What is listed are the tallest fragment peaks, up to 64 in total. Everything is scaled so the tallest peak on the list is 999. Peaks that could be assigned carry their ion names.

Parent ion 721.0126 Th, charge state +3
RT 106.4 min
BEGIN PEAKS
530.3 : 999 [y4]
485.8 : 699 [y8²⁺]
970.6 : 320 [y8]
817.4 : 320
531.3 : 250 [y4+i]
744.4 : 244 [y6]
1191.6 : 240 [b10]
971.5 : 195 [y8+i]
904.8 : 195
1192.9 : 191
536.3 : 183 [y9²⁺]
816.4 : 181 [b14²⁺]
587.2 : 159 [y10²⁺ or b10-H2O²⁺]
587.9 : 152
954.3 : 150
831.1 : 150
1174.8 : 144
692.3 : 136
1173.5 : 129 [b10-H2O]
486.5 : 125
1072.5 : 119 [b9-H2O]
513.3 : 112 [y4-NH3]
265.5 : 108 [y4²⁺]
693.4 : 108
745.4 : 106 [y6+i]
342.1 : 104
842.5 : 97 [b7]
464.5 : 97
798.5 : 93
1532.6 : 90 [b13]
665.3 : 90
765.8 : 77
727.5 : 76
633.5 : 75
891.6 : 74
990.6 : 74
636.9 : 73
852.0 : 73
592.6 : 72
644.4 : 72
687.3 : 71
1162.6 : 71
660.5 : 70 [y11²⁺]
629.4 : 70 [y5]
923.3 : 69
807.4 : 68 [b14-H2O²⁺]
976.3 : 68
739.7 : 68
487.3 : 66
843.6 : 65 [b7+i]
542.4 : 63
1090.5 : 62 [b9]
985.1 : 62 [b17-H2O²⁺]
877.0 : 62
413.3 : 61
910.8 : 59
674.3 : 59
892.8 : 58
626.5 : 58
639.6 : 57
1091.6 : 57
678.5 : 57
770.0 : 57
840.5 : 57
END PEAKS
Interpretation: FAVFDFDFTTPEDVPK[Carbamyl]SR
Estimated confidence: 0.90
Modifications: carbamylation on K16 | Precursor error: -0.2 ppm | Matched intensity: 55% | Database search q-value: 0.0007 | Precursor neutral mass: 2160.016 Da

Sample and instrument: Species in the dataset: Triticum aestivum and [Pennisetum] glaucum subsp. monodii. Experimental condition: extract: total protein, SDS-PAGE pre-fractionated, in-gel tryptic digest. Digested with trypsin. Fragmentation by CID; spectra measured on LTQ Orbitrap Elite. Expect fragment mass errors of up to 0.5 m/z.